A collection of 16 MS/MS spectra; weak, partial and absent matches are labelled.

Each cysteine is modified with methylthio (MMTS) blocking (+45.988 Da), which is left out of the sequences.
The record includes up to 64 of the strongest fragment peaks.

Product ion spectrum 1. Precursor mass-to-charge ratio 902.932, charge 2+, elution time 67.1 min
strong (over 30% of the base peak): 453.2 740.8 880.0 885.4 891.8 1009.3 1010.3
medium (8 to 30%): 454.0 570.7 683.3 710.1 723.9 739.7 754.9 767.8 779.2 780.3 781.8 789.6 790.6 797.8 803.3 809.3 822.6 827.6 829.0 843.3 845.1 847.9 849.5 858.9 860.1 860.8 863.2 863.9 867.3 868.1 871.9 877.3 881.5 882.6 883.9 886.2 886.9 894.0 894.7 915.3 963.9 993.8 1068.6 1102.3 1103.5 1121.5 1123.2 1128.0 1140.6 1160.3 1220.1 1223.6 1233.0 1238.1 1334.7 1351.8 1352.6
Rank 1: LLEVNNIEADQICER, probability 90%
Annotated peaks:
mz,ion
880.0,y7
453.2,y3
1009.3,y8
1352.6,b12
894.0,p-H2O^2+
683.3,b6
809.3,y6
779.2,b7-NH3
863.2,y7-NH3
454.0,y3 isotope

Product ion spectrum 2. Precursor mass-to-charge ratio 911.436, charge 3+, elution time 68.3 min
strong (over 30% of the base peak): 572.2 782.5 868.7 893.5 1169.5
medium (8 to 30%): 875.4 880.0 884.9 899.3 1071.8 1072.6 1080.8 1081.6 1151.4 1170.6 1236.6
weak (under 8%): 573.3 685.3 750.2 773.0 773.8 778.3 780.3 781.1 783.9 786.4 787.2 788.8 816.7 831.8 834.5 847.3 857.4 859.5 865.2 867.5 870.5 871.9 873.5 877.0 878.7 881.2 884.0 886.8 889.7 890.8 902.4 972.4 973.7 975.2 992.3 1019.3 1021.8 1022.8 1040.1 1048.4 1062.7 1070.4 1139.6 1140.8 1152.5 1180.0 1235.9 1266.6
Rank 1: GLQVVEHACSVPSLM(+15.99)M(+15.99)GETLPNVSR, probability 90%
Annotated peaks:
mz,ion
782.5,y14^2+
572.2,y5
1169.5,b11
875.4,y16^2+
1151.4,b11-H2O
1170.6,b11 isotope
1071.8,b20-H2O^2+
1080.8,b20^2+
786.4,y7
834.5,b8
573.3,y5 isotope
685.3,y6
972.4,y9
1070.4,b10
787.2,y7 isotope

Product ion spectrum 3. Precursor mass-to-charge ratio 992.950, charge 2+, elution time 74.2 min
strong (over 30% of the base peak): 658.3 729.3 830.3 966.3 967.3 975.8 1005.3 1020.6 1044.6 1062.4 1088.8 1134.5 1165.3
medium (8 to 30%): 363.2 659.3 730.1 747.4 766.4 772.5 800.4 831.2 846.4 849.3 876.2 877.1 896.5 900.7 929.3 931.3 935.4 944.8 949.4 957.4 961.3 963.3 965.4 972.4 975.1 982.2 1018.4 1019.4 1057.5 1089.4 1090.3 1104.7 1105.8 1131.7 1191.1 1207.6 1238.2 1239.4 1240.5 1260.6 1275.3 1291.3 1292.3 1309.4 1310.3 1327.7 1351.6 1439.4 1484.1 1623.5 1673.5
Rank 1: GGVVCGDLCASTTAPVVSTR, probability 90%
Annotated peaks:
mz,ion
658.3,y6
729.3,y7
830.3,y8
659.3,y6 isotope
1089.4,y11
1090.3,y11 isotope
1309.4,b14-H2O
363.2,y3
1018.4,y10
1310.3,b14-H2O isotope
747.4,b8
931.3,y9
1351.6,y13

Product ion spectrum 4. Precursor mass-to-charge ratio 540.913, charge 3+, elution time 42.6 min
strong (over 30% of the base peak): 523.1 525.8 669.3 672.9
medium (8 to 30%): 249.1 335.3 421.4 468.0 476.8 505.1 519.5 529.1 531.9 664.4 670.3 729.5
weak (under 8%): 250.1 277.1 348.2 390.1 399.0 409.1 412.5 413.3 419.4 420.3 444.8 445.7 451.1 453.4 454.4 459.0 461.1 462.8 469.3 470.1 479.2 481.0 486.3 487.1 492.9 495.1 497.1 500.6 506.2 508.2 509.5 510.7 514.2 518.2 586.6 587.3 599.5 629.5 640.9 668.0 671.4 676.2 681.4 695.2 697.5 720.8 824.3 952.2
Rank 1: YIM(+15.99)RDEQPYCIK, probability 99%
Annotated peaks:
mz,ion
672.9,y10^2+
669.3,y5
476.8,b7^2+
249.1,a2
468.0,b7-H2O^2+
335.3,y5^2+
729.5,y11^2+
670.3,y5 isotope
277.1,b2
409.1,y3
824.3,b6
695.2,b5

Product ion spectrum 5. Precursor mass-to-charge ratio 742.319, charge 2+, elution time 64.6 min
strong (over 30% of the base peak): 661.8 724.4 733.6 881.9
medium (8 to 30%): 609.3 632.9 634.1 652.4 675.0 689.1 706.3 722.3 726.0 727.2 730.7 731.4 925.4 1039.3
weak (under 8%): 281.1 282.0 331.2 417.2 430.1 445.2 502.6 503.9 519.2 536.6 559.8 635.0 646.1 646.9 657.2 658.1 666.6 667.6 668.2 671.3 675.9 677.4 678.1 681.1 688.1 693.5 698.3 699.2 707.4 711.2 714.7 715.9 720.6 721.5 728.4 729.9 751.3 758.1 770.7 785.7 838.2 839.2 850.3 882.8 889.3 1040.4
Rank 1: (-17.03)-QCAINSGFDTSGVR, probability 90%
Annotated peaks:
mz,ion
733.6,p-H2O^2+
925.4,y9
675.0,a7
1039.3,y10
838.2,y8
646.1,b6
1040.4,y10 isotope
850.3,b8
519.2,y5
331.2,y3
445.2,b4

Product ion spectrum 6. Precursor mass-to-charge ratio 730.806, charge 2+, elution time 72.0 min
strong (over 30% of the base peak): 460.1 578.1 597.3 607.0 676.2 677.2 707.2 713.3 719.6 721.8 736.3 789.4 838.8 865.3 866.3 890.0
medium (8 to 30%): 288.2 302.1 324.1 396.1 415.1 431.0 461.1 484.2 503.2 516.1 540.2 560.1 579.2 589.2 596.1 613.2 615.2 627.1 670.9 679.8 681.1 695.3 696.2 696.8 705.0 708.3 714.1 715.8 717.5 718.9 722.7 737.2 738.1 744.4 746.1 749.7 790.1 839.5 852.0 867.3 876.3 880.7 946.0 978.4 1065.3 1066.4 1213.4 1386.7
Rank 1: VCFSIEPVSECR, probability 99%
Annotated peaks:
mz,ion
865.3,y7
607.0,y10^2+
721.8,p-H2O^2+
707.2,b6-H2O
578.1,b5-H2O
736.3,y6
596.1,b5
708.3,b6-H2O isotope
978.4,y8
540.2,y4
1065.3,y9
579.2,b5-H2O isotope
681.1,y11^2+
324.1,y2
396.1,b3

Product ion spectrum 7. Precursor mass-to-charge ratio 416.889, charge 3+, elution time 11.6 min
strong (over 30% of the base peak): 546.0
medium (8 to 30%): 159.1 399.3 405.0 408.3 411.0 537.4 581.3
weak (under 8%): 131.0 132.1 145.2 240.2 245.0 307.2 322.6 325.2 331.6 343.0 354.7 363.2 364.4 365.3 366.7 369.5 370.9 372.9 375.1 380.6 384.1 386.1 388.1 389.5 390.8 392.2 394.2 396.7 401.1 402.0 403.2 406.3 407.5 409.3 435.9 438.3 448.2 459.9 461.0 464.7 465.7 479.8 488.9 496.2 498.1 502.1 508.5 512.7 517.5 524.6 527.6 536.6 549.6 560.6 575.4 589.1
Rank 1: SANTDRDTLKK, probability 98%
Annotated peaks:
mz,ion
546.0,y9^2+
411.0,p-H2O^3+
581.3,y10^2+
159.1,b2
131.0,a2
438.3,y7^2+
388.1,y3

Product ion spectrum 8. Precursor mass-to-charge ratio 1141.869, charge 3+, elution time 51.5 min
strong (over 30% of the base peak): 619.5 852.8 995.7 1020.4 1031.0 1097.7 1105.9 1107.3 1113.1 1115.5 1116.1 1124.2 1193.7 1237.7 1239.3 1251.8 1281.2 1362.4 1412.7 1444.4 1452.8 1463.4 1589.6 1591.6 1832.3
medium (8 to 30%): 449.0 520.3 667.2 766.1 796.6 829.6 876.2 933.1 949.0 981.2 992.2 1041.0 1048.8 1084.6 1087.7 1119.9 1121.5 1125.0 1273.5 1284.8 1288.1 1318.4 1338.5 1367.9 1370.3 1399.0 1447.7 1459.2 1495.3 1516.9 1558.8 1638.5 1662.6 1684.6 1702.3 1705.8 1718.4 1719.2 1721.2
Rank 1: MIKAAIEEGTWVCLQNCHLAVSWMPMLEK, probability 90%
Annotated peaks:
mz,ion
1097.7,y18^2+
1452.8,b25^2+
852.8,y14^2+
1338.5,b23^2+
1399.0,y23^2+
933.1,y23^3+
992.2,b17^2+
796.6,b14^2+
520.3,y4

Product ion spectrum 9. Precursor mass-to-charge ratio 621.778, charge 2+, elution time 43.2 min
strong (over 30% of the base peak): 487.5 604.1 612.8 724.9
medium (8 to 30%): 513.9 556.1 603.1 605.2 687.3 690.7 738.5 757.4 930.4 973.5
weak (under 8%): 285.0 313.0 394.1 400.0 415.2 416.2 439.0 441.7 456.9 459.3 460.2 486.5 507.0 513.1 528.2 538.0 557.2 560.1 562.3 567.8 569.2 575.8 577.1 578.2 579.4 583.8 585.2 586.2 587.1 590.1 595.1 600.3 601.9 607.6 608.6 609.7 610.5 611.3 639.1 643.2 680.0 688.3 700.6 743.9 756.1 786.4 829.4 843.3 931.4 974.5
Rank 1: CYSGVSIPQDK, probability 99%
Annotated peaks:
mz,ion
612.8,p-H2O^2+
687.3,y6
556.1,b5
930.4,y9
600.3,y5
528.2,a5
285.0,a2
688.3,y6 isotope
313.0,b2
643.2,b6
843.3,y8
931.4,y9 isotope
439.0,b4-H2O
400.0,b3
557.2,b5 isotope

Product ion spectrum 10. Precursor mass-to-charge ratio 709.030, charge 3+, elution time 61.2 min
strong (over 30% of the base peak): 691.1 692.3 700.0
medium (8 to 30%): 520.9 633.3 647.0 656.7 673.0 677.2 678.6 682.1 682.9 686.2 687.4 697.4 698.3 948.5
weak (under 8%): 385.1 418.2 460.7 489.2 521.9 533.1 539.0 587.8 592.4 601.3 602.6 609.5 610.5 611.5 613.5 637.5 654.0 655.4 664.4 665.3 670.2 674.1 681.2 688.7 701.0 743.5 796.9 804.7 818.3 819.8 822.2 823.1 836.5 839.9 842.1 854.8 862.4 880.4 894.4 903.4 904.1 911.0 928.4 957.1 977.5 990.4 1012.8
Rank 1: SAAHDQIVALEKEAEDVTAK, probability 90%
Annotated peaks:
mz,ion
656.7,y18^3+
948.5,y17^2+
862.4,y8
418.2,y4

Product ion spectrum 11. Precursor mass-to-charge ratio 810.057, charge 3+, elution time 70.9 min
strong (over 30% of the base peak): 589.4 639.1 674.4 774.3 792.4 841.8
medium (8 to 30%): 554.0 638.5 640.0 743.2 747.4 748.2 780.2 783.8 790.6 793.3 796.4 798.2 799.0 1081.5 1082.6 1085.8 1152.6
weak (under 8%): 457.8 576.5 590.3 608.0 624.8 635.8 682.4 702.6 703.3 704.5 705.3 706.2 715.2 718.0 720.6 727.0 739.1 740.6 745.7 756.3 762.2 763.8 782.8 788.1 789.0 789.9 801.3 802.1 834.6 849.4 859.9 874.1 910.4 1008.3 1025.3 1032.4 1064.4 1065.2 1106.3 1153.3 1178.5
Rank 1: M(+15.99)FNVNDNVGVAVAGNYPDGFALK, probability 90%
Annotated peaks:
mz,ion
589.4,b11^2+
841.8,b16^2+
674.4,b13^2+
639.1,b12^2+
554.0,b10^2+
747.4,y7
1081.5,y10
1152.6,y11
1106.3,b10
910.4,y8

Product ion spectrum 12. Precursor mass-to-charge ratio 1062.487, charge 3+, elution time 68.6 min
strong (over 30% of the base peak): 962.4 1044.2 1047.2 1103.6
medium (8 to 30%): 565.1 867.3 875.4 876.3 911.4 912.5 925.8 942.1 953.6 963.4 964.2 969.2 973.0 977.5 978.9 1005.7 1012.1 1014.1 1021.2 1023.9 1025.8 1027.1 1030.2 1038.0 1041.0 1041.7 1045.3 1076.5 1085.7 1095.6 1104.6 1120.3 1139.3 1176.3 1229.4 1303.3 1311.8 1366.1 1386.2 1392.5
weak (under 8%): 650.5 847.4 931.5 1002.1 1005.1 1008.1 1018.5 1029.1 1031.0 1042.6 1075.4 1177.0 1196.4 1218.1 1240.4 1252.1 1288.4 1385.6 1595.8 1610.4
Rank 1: NFPPSQDASGDLYTTSSQLTLPATQCPDGK, probability 60% or none of these, probability 40%
Annotated peaks:
mz,ion
962.4,y9
1103.6,b21-H2O^2+
1047.2,b20-H2O^2+
1005.7,b19^2+
963.4,y9 isotope
1392.5,b13
978.9,y18^2+
1176.3,y11
1229.4,b12
1366.1,y26^2+
565.1,y5
1075.4,y10
1385.6,b26^2+

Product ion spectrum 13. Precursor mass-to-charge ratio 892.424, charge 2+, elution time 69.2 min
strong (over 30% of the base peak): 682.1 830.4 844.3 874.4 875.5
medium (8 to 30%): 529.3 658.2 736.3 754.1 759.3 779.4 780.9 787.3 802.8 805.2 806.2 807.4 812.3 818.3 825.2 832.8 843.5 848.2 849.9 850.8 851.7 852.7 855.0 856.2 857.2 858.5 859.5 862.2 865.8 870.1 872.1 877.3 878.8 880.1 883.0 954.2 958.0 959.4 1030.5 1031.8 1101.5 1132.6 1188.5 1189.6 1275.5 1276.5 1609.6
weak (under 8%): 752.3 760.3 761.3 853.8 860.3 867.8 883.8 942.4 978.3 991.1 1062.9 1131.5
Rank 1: LCM(+15.99)VSSAAEATEQILR, probability 99%
Annotated peaks:
mz,ion
830.4,y7
1030.5,y9
759.3,y6
959.4,y8
1275.5,y12
754.1,b7
825.2,b8
1188.5,y11
529.3,y4
1609.6,b15
954.2,b9
812.3,y7-H2O
1189.6,y11 isotope
658.2,y5
1276.5,y12 isotope
1101.5,y10
761.3,y14^2+
760.3,y6 isotope
752.3,y14-H2O^2+
942.4,y8-NH3

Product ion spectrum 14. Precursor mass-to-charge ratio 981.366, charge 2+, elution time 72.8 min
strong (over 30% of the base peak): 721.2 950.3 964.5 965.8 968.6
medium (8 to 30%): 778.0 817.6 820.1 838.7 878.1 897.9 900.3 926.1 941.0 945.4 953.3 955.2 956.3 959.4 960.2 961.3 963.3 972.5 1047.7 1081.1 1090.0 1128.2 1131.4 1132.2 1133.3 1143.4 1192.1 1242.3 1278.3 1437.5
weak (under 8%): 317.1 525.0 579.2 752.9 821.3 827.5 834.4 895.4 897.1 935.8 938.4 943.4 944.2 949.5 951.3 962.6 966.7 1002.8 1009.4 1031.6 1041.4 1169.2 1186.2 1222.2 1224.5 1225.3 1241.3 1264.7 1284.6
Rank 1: SNDICVDGECLPVGCDGK, probability 90%
Annotated peaks:
mz,ion
721.2,y7
1437.5,b13
1128.2,b10
972.5,p-H2O^2+
834.4,y8
1284.6,y12
1224.5,b11-NH3
1241.3,b11
525.0,y5
317.1,b3
579.2,b5

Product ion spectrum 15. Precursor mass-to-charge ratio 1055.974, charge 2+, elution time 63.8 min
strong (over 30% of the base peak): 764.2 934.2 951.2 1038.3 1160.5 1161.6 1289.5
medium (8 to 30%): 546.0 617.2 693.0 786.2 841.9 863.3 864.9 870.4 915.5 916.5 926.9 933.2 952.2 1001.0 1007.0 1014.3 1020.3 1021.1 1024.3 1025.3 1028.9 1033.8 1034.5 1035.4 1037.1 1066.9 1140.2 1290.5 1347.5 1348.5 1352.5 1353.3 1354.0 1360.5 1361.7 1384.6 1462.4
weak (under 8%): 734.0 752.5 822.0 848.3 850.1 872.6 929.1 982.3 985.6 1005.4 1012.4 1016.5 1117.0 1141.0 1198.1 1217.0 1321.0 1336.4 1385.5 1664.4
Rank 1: ANCIDSTAEPEAVFAGEVNK, probability 90%
Annotated peaks:
mz,ion
1160.5,y11
1161.6,y11 isotope
951.2,b9
1289.5,y12
764.2,y7
934.2,y9
933.2,b9-H2O
1290.5,y12 isotope
1360.5,y13
617.2,y6
1020.3,y19^2+ or a10
863.3,y8
1347.5,b13
952.2,b9 isotope
1348.5,b13 isotope
546.0,b5-NH3 or y5
1361.7,y13 isotope
822.0,b8
734.0,b7-NH3

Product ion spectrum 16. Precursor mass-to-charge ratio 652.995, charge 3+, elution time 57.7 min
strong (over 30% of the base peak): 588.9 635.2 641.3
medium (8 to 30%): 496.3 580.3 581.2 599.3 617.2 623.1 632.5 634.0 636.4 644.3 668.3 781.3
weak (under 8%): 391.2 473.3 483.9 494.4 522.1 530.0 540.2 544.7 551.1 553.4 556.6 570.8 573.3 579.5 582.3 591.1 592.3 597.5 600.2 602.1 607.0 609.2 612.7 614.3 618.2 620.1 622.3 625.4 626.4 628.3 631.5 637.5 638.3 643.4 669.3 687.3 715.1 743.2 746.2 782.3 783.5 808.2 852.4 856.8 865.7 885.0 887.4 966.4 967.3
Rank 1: STVSM(+15.99)NQNLNAISSAIYK, probability 99%
Annotated peaks:
mz,ion
588.9,b11^2+
668.3,y6
781.3,y7
581.2,y5
496.3,b9^2+
852.4,y8
669.3,y6 isotope
966.4,y9
522.1,b5
967.3,y9 isotope
782.3,y7 isotope
582.3,y5 isotope

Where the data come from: Species listed for the study: Caenorhabditis elegans and Homo sapiens. Conditions of this sample: material: whole worms; extract: anti-HA immunoprecipitate; method: Orbitrap Fusion, CID ion trap. Protease for the digest: trypsin. Fragmentation was done with CID. Expect fragment mass errors of up to 0.5 m/z.